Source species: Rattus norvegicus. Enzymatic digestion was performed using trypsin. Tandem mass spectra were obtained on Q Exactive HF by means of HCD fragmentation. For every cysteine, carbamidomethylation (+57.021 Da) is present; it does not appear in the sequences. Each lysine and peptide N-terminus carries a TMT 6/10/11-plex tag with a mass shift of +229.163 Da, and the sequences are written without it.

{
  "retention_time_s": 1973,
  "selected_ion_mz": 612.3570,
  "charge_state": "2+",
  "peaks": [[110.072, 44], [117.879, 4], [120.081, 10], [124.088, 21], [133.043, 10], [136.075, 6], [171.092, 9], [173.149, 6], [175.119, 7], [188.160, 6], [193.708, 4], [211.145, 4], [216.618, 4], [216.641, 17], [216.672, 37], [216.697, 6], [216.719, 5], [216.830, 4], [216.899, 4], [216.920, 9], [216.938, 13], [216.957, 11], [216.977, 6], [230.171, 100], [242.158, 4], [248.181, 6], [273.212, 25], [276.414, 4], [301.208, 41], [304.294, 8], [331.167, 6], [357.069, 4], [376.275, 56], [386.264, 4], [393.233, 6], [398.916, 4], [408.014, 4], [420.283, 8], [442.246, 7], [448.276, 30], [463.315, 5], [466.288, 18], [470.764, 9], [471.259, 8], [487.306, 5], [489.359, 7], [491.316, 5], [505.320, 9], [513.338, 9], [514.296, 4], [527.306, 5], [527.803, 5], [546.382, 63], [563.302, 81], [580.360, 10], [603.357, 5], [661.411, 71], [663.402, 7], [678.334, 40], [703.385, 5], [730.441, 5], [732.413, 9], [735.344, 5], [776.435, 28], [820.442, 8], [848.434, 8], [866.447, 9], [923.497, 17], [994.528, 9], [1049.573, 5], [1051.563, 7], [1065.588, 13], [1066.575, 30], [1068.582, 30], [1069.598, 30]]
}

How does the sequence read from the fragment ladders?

The precursor at m/z 612.3570, charge 2+, has a neutral mass of 1222.699 Da.

Starting from water plus a proton (19.018), the y series reads from the C-terminus:
y1 376.275: +357.257 = K(+229.16)
y2 489.359: +113.084 = L/I
y3 546.382: +57.023 = G
y4 661.411: +115.029 = D
y5 776.435: +115.024 = D
y6 923.497: +147.062 = F
Mass difference, last y ion to MH+: 300.21 = A with the terminal +229.16

Series: b; read from: N-terminus; start: a proton (1.007):
b1 301.208: +300.201 = A with the terminal +229.16
b2 448.276: +147.068 = F
b3 563.302: +115.026 = D
b4 678.334: +115.032 = D
b5 735.344: +57.010 = G
b6 848.434: +113.090 = L/I
Interval from the last b ion to the full peptide (MH+ less H2O): 357.26 = K(+229.16)

With a calculated mass of 1222.696 Da, AFDDGLK is the matched peptide. Caveat: nothing in these steps tells L from I.

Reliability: 0.99
Identified fragments: 120.081 = Imm-F, 230.171 = intact tag, 273.212 = a1, 301.208 = b1, 376.275 = y1, 420.283 = a2, 448.276 = b2, 489.359 = y2, 546.382 = y3, 563.302 = b3, 603.357 = p-H2O++, 661.411 = y4, 678.334 = b4, 735.344 = b5, 776.435 = y5, 820.442 = a6, 848.434 = b6, 923.497 = y6